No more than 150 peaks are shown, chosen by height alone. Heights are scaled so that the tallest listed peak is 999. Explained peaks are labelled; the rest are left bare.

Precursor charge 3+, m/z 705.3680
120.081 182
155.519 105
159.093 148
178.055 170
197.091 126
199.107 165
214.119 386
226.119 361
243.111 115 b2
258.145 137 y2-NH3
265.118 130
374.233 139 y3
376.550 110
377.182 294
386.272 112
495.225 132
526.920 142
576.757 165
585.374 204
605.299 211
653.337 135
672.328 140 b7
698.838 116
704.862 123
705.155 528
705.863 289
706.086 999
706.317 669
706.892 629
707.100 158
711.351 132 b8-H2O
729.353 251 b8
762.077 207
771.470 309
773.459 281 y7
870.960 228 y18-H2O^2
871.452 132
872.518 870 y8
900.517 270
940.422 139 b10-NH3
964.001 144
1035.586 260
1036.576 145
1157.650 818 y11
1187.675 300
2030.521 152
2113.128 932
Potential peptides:
- QNLTAGSGPMPTSVAQTVVQK (fairly confident)
Formula: C89H152N26O31S
Error: -0.7 ppm
Explained intensity: 25%
Bonds covered: 7 of 20
Protein's organism: Homo sapiens
Specificity: one end was not made by the enzyme
Order not shown by the fragments: Q1-N2, L3-S7, P9-M10, P11-S13, A15-V18, V19-K21

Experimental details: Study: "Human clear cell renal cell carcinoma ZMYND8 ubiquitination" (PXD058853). Taxon: Homo sapiens. The study asks how the ubiquitin ligase adaptor SPOP modifies ZMYND8 in clear cell renal cell carcinoma and drives mTOR inhibitor resistance. For this dataset, tagged ZMYND8 was co-expressed with ubiquitin and SPOP in 293T cells and immunopurified (anti-HA or anti-Flag) to map ubiquitination sites. Conditions of this sample: strain: HEK293T; material: cell lysate immunoprecipitate; genotype: overexpression of tagged ZMYND8, ubiquitin and SPOP. Digestion protease: trypsin. The experiment used LTQ Orbitrap Elite as its mass spectrometer. Processing: isotope clusters collapsed and converted to charge 1; other peaks left as measured.